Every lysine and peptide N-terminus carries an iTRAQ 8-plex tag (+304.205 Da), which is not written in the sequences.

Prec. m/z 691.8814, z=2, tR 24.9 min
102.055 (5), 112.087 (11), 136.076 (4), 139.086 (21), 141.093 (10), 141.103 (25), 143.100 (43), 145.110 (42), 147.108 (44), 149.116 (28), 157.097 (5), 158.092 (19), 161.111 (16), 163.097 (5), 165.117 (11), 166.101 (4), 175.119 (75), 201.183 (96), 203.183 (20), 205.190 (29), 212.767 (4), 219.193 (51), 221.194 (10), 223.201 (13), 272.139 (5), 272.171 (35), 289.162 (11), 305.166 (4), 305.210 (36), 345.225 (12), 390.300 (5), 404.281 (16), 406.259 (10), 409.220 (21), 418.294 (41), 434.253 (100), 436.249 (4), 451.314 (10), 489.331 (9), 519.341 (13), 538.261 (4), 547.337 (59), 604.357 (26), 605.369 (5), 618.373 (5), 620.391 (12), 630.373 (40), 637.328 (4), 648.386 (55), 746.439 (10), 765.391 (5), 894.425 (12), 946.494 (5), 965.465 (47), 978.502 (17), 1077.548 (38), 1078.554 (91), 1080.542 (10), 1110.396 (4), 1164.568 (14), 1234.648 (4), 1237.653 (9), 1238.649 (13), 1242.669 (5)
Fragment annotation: 175.12 is y1 | 409.22 is y3 | 538.26 is y4 | 637.33 is y5 | 765.39 is y6 | 894.43 is y7 | 965.47 is y8 | 418.29 is b1 | 489.33 is b2 | 618.37 is b3 | 746.44 is b4 | 158.09 is y1-NH3 | 305.17 is y2-NH3 | 390.30 is a1 | 102.06 is imm E | 112.09 is imm R-NH3 | 305.21 is cleaved tag
Peptide call: IAEQVESFR [firm]
Chemical formula: C54[13C]7H99N16[15N]O19
Monoisotopic mass: 1381.7508 Da
Error: -1.9 ppm
Explained intensity: 22%
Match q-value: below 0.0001
Residues whose order the peaks leave open: S7-F8

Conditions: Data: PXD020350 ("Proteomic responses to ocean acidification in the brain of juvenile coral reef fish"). Sample species: Acanthochromis polyacanthus. Whole brain proteins from AllPrep flow-through, acetone precipitated, urea lysis, trypsin digestion, Sep-Pak desalting, iTRAQ 8-plex labelling of pooled samples, SCX fractionation into 15 fractions, nanoLC-MS/MS on Q Exactive HF, positive mode, top-10 HCD, three technical replicates. Recorded for this sample: material: whole brain; time: juvenile, 5 weeks old; extract: protein, tryptic peptides, SCX fractionated; mixed channels: control and elevated CO2 (short-term, long-term, inter-generational) for sensitive and tolerant parental phenotypes. The digesting enzyme was trypsin. Spectra were acquired on Q Exactive HF.